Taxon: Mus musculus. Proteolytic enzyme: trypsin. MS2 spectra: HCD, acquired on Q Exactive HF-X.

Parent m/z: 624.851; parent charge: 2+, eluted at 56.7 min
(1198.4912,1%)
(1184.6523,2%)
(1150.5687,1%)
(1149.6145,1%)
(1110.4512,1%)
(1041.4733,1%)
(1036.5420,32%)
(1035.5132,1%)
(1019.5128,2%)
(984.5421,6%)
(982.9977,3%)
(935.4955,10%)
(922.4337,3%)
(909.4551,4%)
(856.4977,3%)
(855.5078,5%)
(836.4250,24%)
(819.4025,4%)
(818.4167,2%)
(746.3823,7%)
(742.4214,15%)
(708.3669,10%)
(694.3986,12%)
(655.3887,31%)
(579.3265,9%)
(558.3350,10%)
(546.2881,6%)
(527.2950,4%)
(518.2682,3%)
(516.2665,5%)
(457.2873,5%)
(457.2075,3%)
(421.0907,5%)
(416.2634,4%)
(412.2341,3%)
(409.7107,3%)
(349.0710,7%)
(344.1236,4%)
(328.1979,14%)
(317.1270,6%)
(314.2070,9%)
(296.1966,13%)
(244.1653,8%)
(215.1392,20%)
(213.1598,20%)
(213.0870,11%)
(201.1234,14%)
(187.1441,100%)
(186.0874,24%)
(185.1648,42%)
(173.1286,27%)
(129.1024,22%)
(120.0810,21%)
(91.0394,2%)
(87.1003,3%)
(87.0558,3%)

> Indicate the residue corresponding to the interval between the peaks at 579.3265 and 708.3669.
Here the gap is 129.0404, a match for glutamate (E) with its residue mass of 129.0426.

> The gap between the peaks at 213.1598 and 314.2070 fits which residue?
Difference 101.0472, in line with threonine (T) (residue mass 101.0477).

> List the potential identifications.
VITVQEYLQR (0.99)

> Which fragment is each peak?
185.1648	a2
1036.5420	y8
836.4250	y6
213.1598	b2
296.1966	b3-H2O
708.3669	y5
935.4955	y7
314.2070	b3
579.3265	y4
819.4025	y6-NH3
416.2634	y3
409.7107	y6-H2O++
1019.5128	y8-NH3
818.4167	y6-H2O
Probably co-isolated: TIANMFGSCEKETVELSPTGRPK, charge 4, m/z 624.56; its peaks: b2 215.1392, y2 244.1653, y4 457.2873, y5 558.3350, y6 655.3887, y7 742.4214, y8 855.5078, y9 984.5421